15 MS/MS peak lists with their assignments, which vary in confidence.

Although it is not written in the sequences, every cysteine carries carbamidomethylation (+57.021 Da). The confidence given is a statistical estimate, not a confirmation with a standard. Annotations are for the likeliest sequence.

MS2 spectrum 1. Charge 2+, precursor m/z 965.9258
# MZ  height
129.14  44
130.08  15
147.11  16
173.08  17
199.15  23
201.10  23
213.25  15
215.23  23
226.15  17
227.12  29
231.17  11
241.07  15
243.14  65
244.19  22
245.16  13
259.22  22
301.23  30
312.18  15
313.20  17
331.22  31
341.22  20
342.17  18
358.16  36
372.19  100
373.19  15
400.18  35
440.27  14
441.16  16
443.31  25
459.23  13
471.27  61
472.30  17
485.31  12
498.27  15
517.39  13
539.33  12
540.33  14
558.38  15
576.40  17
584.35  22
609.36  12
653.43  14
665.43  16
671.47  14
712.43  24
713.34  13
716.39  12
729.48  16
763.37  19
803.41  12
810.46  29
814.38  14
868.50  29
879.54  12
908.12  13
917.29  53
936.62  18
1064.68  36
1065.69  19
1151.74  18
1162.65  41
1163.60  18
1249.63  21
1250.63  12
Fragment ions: 147.11 y1 +K; 331.22 y3 +PS; 498.27 y4 +S(+79.97); 713.34 y6 +SK; 810.46 y7 +P; 243.14 b2 +IE; 372.19 b3 +E; 471.27 b4 +V; 584.35 b5 +L; 671.47 b6 +S; 129.14 y1-H2O; 313.20 y3-H2O; 400.18 y4-H3PO4; 712.43 y7-H3PO4; 440.27 y8-H3PO4 2+; 1162.65 y11-H3PO4; 1249.63 y12-H3PO4; 653.43 b6-H2O; 215.23 a2; 443.31 a4; 879.54 b8-H2O or y8-H3PO4; 917.29 parent-H3PO4 2+; 373.19 b3 iso1; 472.30 b4 iso1; 1250.63 y12-H3PO4 iso1
Candidates:
* IEEVLSPEGS(+79.97)PSKS(+79.97)PSK (prob. 80%)
* IEEVLSPEGS(+79.97)PS(+79.97)KSPSK (prob. 15%)
Localization is not certain.
Protein: Gamma-adducin (ADD3, Q9UEY8) | Protein's organism: Homo sapiens

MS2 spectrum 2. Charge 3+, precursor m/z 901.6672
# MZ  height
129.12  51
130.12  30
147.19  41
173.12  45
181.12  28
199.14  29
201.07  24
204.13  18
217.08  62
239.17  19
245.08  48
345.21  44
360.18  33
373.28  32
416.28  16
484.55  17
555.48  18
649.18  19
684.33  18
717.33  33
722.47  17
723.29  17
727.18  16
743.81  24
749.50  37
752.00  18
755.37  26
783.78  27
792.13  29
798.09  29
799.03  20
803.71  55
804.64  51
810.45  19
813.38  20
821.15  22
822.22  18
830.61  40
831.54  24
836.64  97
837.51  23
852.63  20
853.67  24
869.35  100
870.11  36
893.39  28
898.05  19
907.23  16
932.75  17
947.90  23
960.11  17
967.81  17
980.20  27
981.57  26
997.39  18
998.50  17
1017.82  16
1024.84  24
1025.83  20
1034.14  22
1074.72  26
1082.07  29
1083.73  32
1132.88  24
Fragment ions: none
Candidates: unidentified

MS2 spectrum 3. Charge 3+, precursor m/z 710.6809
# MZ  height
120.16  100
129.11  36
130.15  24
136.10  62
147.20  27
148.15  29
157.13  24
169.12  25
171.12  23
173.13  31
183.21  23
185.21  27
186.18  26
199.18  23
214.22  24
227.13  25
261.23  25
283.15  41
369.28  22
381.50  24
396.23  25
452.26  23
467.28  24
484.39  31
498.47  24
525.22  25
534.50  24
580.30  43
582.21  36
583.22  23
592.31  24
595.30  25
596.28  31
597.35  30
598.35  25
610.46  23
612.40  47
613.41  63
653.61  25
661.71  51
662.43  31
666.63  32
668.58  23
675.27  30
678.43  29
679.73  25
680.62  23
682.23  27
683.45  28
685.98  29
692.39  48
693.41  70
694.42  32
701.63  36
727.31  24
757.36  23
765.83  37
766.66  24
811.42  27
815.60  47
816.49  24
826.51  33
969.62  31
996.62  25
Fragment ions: 147.20 y1 +K; 484.39 y4 +HLS; 727.31 y5 +Y(+79.97); 826.51 y6 +V; 996.62 y8 +GI; 534.50 y9 2+ +A; 679.73 y12 2+ +SFG; 765.83 y14 2+ +GD; 815.60 y15 2+ +V; 596.28 b13 2+; 129.11 y1-H2O; 467.28 y4-NH3; 171.12 b2-H2O; 693.41 b15-H2O 2+; 120.16 immonium F
Candidates:
* TSVNVVGDSFGAGIVY(+79.97)HLSK (prob. 50%)
* TSVNVVGDSFGAGIVYHLS(+79.97)K (prob. 35%)
Localization is not certain.
Protein: Excitatory amino acid transporter 2 (SLC1A2, P43004) | Protein's organism: Homo sapiens

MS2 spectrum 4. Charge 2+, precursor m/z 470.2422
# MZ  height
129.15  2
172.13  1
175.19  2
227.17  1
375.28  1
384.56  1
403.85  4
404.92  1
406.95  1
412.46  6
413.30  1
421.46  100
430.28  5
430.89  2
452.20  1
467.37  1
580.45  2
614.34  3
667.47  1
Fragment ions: none
Candidates: not identified

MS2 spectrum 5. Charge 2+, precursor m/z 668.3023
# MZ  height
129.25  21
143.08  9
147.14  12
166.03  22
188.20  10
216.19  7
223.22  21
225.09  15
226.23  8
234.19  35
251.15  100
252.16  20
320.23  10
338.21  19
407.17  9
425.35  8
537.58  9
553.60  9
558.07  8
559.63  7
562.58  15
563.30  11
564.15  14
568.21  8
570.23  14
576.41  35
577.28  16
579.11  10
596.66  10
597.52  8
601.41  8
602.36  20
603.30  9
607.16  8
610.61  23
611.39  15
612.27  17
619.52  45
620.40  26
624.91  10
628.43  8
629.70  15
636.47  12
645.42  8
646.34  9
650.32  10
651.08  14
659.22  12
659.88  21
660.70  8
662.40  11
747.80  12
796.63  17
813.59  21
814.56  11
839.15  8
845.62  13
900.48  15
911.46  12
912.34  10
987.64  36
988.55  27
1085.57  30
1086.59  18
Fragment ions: 147.14 y1 +K; 234.19 y2 +S; 576.41 y6; 911.46 y9 +PAS(+79.97); 1085.57 y11 +SS; 251.15 b2 +LH; 338.21 b3 +S; 425.35 b4 +S; 216.19 y2-H2O; 645.42 y7-H3PO4; 900.48 y10-H3PO4; 987.64 y11-H3PO4; 320.23 b3-H2O; 662.40 b7-H3PO4; 223.22 a2; 407.17 b4-H2O or y9-H3PO4 2+; 619.52 parent-H3PO4 2+; 659.22 parent-H2O 2+; 577.28 y6 iso1; 988.55 y11-H3PO4 iso1; 1086.59 y11 iso1
Candidates:
* LHSSPAS(+79.97)PSSASK (prob. 80%)
* LHSSPASPSSAS(+79.97)K (prob. 5%)
Localization is not certain.
Protein: Protein bassoon (BSN, Q9UPA5) | Protein's organism: Homo sapiens

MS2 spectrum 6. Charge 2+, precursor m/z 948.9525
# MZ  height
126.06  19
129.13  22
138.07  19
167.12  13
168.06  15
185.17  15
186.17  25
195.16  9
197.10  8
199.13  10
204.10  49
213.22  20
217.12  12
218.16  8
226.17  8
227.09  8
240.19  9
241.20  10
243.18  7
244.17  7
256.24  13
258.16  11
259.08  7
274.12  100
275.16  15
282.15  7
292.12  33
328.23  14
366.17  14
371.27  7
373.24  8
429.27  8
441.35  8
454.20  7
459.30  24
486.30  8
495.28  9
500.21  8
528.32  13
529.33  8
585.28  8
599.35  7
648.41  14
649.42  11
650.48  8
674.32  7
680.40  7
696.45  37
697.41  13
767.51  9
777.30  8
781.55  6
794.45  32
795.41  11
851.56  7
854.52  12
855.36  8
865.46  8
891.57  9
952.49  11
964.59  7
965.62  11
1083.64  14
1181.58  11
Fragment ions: 459.30 y4; 794.45 y7 +PAS(+79.97); 865.46 y8 +A; 952.49 y9 +S; 1181.58 y11 +TQ; 213.22 b2 +VL; 328.23 b3 +D; 429.27 b4 +T; 129.13 y1-H2O; 243.18 y2-H2O; 244.17 y2-NH3; 441.35 y4-H2O; 528.32 y5-H3PO4; 599.35 y6-H3PO4; 680.40 y6-NH3; 696.45 y7-H3PO4; 777.30 y7-NH3; 767.51 y8-H3PO4; 854.52 y9-H3PO4; 1083.64 y11-H3PO4; 195.16 b2-H2O; 585.28 b6-H2O; 185.17 a2; 795.41 y7 iso1; 855.36 y9-H3PO4 iso1
Candidates:
* VLDTSSLTQSAPAS(+79.97)PTNK (prob. 98%)
Mods: phosphorylation on S14 | Bond coverage: 8 of 17 | Protein: Regulatory-associated protein of mTOR (RPTOR, Q8N122) | Protein's organism: Homo sapiens

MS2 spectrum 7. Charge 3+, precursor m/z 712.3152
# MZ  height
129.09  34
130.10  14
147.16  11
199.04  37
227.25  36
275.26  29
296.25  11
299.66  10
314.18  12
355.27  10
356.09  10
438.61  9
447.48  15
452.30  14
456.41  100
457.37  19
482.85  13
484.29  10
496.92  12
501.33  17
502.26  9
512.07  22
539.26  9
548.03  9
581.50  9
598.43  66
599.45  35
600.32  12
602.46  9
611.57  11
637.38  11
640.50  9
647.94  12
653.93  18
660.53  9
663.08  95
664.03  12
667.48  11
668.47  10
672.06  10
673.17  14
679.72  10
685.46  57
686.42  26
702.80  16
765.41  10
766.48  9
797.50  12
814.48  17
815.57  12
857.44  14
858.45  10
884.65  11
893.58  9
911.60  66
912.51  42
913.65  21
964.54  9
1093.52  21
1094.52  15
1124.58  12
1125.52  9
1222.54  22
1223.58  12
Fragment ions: none
Candidates: no confident match

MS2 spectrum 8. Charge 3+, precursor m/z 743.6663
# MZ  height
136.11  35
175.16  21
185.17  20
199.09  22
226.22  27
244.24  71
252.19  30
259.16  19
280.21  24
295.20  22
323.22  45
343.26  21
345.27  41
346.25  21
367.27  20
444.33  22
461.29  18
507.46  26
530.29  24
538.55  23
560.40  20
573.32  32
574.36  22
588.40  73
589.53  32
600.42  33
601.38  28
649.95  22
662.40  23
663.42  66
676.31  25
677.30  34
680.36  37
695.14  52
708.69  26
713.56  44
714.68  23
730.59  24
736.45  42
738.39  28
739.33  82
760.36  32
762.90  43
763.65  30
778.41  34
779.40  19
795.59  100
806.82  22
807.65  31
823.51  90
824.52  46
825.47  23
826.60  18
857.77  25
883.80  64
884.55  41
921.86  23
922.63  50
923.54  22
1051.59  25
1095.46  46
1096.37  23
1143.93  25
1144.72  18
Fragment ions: 244.24 y2 +PK; 345.27 y3 +T; 444.33 y4 +V; 573.32 y5 +E; 736.45 y6 +Y; 823.51 y7 +S; 922.63 y8 +V; 1051.59 y9 +E; 185.17 b2 +SP; 677.30 b6; 778.41 b7 +T; 226.22 y2-H2O; 280.21 b3-H2O; 367.27 b4-H3PO4; 680.36 b7-H3PO4; 760.36 b7-H2O; 136.11 immonium Y; 779.40 b7 iso1; 824.52 y7 iso1; 923.54 y8 iso1
Candidates:
* SPLS(+79.97)PDTPSSEEVSYEVTPK (prob. 65%)
* S(+79.97)PLSPDTPSSEEVSYEVTPK (prob. 20%)
* SPLSPDT(+79.97)PSSEEVSYEVTPK (prob. 10%)
Localization is not certain.
Protein: Ankyrin-2 (ANK2, Q01484) | Protein's organism: Homo sapiens

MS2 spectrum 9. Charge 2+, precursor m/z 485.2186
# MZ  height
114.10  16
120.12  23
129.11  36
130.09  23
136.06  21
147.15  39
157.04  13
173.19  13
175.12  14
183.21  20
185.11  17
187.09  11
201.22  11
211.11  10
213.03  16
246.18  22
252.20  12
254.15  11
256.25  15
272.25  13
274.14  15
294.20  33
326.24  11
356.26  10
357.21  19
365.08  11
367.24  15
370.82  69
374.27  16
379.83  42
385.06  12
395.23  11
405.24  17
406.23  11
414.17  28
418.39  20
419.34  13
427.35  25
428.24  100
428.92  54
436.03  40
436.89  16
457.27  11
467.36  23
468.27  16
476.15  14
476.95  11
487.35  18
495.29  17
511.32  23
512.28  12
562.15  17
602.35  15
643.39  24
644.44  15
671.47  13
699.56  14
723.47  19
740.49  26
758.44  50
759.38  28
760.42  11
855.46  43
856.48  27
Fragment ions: 147.15 y1 +K; 428.92 y7 2+; 211.11 b2 +LP; 129.11 y1-H2O; 758.44 y7-H3PO4; 379.83 y7-H3PO4 2+; 495.29 b5-H3PO4; 183.21 a2; 436.03 parent-H3PO4 2+; 476.15 parent-H2O 2+
Candidates:
* LPS(+79.97)TNTEK (prob. 40%)
* LPST(+79.97)NTEK (prob. 35%)
* LPSTNT(+79.97)EK (prob. 20%)
Localization is not certain.

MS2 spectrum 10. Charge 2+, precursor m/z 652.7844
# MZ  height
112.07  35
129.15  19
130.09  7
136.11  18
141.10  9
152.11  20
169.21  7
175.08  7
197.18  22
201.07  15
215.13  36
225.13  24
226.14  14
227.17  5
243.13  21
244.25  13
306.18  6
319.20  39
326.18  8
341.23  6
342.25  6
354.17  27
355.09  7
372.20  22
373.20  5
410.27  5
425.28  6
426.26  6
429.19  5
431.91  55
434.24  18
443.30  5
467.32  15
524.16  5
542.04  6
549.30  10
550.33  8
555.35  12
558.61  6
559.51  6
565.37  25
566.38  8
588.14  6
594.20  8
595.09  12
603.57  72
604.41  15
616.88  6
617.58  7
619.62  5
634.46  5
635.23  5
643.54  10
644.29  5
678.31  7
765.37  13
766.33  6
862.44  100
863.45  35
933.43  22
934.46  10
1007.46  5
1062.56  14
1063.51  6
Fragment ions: 175.08 y1 +R; 426.26 y4 +PGP; 594.20 y6 +AP; 933.43 y9 +TAS(+79.97); 467.32 y9 2+; 372.20 b4; 169.21 b2-H2O; 354.17 b4-H2O; 765.37 b8-NH3; 603.57 parent-H3PO4 2+; 373.20 b4 iso1; 766.33 b8-NH3 iso1; 934.46 y9 iso1
Candidates:
* EGGQTAS(+79.97)APPGPR (prob. 50%)
* EGGQT(+79.97)ASAPPGPR (prob. 45%)
Localization is not certain.
Protein: Protein CREG2 (CREG2, Q8IUH2) | Protein's organism: Homo sapiens

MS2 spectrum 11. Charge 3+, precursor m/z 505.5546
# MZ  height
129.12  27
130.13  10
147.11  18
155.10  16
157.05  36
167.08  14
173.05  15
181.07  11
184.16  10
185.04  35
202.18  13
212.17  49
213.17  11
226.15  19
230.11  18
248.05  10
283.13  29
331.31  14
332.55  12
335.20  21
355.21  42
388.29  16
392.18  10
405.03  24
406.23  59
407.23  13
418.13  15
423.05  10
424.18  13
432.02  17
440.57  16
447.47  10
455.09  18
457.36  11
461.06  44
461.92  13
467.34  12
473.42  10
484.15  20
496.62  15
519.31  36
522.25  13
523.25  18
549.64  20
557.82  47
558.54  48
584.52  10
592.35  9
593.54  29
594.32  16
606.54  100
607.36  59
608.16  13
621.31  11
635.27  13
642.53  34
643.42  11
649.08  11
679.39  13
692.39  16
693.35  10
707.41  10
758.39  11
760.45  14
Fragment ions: 147.11 y1 +K; 335.20 y3 +ST; 406.23 y4 +A; 519.31 y5 +L; 707.41 y7 +TS; 455.09 b9 2+; 129.12 y1-H2O; 230.11 y2-H2O; 557.82 y12-H3PO4 2+; 157.05 b2-H2O; 606.54 y6 or y12 2+; 407.23 y4 iso1
Candidates:
* SSQHGGS(+79.97)STSLASTK (prob. 70%)
* SSQHGGSS(+79.97)TSLASTK (prob. 10%)
* SS(+79.97)QHGGSSTSLASTK (prob. 10%)
* S(+79.97)SQHGGSSTSLASTK (prob. 5%)
Localization is not certain.
Protein: Serine/threonine-protein kinase DCLK1 (DCLK1, O15075) | Protein's organism: Homo sapiens

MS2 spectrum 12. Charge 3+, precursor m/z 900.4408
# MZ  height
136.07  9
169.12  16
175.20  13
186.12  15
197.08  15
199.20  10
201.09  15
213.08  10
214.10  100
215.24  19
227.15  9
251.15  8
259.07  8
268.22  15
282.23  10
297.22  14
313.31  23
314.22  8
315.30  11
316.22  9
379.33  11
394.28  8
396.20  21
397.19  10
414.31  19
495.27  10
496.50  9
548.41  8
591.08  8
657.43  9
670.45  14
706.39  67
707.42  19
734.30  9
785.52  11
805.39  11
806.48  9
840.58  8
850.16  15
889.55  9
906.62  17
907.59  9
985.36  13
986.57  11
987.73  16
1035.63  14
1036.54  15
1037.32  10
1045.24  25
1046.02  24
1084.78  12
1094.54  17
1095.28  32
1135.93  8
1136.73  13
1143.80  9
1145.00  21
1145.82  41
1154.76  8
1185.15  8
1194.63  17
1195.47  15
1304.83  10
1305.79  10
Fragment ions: none
Candidates: unknown

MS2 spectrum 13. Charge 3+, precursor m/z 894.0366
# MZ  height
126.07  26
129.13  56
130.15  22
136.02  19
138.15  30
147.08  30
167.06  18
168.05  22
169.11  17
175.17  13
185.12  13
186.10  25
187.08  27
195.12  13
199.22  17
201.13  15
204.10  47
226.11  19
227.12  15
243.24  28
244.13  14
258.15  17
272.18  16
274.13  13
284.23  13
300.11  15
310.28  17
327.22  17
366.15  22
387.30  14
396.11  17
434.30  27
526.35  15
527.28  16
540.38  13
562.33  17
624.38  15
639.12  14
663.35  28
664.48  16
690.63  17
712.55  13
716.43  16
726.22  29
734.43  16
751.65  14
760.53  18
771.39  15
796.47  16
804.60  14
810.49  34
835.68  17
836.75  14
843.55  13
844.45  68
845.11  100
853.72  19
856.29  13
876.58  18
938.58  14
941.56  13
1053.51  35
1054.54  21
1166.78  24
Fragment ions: 147.08 y1 +K; 434.30 y4 +SAE; 562.33 y5 +Q; 663.35 y6 +T; 810.49 y7 +F; 938.58 y8 +Q; 1053.51 y9 +D; 527.28 y9 2+; 1166.78 y10 +L; 712.55 y12 2+ +EQ; 243.24 b2 +NQ; 716.43 b6; 129.13 y1-H2O; 226.11 b2-NH3; 1054.54 y9 iso1
Candidates:
* NQSEEQS(+79.97)EASSEQLDQFTQSAEK (prob. 30%)
* NQS(+79.97)EEQSEASSEQLDQFTQSAEK (prob. 25%)
* NQSEEQSEAS(+79.97)SEQLDQFTQSAEK (prob. 25%)
* NQSEEQSEASS(+79.97)EQLDQFTQSAEK (prob. 20%)
Localization is not certain.
Protein: Soluble lamin-associated protein of 75 kDa (FAM169A, Q9Y6X4) | Protein's organism: Homo sapiens

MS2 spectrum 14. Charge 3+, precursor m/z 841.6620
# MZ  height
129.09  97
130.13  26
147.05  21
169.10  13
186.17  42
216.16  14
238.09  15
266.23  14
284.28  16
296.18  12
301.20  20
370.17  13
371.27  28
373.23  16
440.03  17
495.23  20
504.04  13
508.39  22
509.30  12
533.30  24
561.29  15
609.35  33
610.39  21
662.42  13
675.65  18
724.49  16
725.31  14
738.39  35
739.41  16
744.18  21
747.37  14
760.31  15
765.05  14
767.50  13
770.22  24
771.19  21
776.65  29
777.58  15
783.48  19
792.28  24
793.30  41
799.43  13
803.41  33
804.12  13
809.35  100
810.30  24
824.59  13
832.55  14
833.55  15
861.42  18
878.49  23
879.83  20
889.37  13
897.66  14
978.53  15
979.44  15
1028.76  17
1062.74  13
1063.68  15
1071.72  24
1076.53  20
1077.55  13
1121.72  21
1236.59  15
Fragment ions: 147.05 y1 +K; 284.28 y2 +H; 371.27 y3 +S; 508.39 y4 +H; 609.35 y5 +T; 738.39 y6 +E; 724.49 y12 2+; 1028.76 y17 2+; 186.17 b2 +GK; 301.20 b3 +D; 760.31 b6 +S(+79.97)YE; 861.42 b7 +T; 1076.53 b9 +SQ; 793.30 b20 3+; 129.09 y1-H2O; 266.23 y2-H2O; 878.49 y8-H3PO4; 561.29 y10-H3PO4 2+; 1236.59 y11-H3PO4; 833.55 y15-H3PO4 2+; 169.10 b2-NH3; 370.17 b4-H3PO4; 533.30 b5-H3PO4; 662.42 b6-H3PO4; 978.53 b9-H3PO4; 1071.72 b19-H3PO4 2+; 739.41 y6 iso1; 1077.55 b9 iso1
Candidates:
* GKDS(+79.97)YETSQLDDQS(+79.97)AETHSHK (prob. 90%)
* GKDS(+79.97)YETSQLDDQSAET(+79.97)HSHK (prob. 5%)
Localization is not certain.
Mods: phosphorylation on S4 and phosphorylation on S14 | Bond coverage: 12 of 20 | Protein: Osteopontin (SPP1, P10451) | Protein's organism: Homo sapiens

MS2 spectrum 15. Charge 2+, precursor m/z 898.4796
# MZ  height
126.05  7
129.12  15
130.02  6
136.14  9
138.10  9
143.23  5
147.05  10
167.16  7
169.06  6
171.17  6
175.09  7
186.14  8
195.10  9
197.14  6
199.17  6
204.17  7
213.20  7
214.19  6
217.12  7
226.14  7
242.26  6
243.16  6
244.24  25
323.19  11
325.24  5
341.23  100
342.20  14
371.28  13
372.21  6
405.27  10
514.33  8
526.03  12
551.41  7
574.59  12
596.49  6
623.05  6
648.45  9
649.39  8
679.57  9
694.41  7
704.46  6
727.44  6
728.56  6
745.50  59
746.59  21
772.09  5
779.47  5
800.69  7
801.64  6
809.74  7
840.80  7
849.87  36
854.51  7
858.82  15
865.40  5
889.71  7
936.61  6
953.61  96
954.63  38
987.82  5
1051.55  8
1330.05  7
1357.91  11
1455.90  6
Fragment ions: 147.05 y1 +K; 244.24 y2 +P; 341.23 y3 +P; 551.41 y5 +PL; 648.45 y6 +P; 745.50 y7 +P; 371.28 b3 +LTR; 1051.55 b9; 1455.90 b13; 129.12 y1-H2O; 226.14 y2-H2O; 323.19 y3-H2O; 727.44 y7-H2O; 197.14 b2-H2O; 694.41 b6-H2O; 953.61 b9-H3PO4; 526.03 b10-H3PO4 2+; 574.59 b11-H3PO4 2+; 623.05 b12-H3PO4 2+; 1357.91 b13-H3PO4; 679.57 b13-H3PO4 2+; 849.87 parent-H3PO4 2+; 889.71 parent-H2O 2+; 746.59 y7 iso1; 954.63 b9-H3PO4 iso1
Candidates:
* LTRPFPTGT(+79.97)PPPLPPK (prob. 60%)
* LTRPFPT(+79.97)GTPPPLPPK (prob. 30%)
Localization is not certain.
Protein: SH3-containing GRB2-like protein 3-interacting protein 1 (SGIP1, Q9BQI5) | Protein's organism: Homo sapiens

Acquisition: Sample source (organism): Homo sapiens. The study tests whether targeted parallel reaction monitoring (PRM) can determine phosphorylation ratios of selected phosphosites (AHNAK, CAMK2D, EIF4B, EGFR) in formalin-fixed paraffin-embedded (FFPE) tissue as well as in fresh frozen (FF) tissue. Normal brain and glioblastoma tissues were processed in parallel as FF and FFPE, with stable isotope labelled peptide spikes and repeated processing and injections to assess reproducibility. The data come from Orbitrap Fusion Lumos. Fragment masses are of low resolution, good to about 0.5 m/z.